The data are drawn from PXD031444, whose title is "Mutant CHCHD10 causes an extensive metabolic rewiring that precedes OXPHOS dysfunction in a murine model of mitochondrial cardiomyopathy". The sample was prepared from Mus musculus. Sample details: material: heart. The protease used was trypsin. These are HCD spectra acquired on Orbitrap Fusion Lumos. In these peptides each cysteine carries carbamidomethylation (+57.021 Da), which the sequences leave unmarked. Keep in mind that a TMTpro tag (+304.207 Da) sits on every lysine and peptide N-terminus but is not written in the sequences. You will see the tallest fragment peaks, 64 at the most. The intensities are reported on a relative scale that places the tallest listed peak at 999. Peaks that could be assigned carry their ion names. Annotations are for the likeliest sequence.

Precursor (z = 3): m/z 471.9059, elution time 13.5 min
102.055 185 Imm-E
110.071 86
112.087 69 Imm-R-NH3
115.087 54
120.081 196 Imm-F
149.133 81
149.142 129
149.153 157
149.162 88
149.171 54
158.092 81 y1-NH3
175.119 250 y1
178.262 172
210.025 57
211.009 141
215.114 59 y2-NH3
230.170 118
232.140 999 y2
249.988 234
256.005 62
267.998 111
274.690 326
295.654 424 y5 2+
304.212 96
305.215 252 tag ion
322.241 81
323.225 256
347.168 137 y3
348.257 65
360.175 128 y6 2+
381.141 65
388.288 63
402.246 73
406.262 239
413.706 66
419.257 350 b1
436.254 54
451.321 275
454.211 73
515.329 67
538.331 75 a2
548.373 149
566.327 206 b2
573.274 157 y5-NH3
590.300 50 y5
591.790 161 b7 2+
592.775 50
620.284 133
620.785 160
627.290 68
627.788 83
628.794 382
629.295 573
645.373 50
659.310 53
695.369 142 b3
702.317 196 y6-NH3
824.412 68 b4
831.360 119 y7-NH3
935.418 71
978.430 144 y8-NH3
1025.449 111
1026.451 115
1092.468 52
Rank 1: NFEESRDGR, 99%
Monoisotopic mass: 1412.6969 Da; Precursor error: -0.7 ppm; Intensity explained: 45%; Protein: DnaJ homolog subfamily C member 8 (Dnajc8, Q6NZB0); Organism: Mus musculus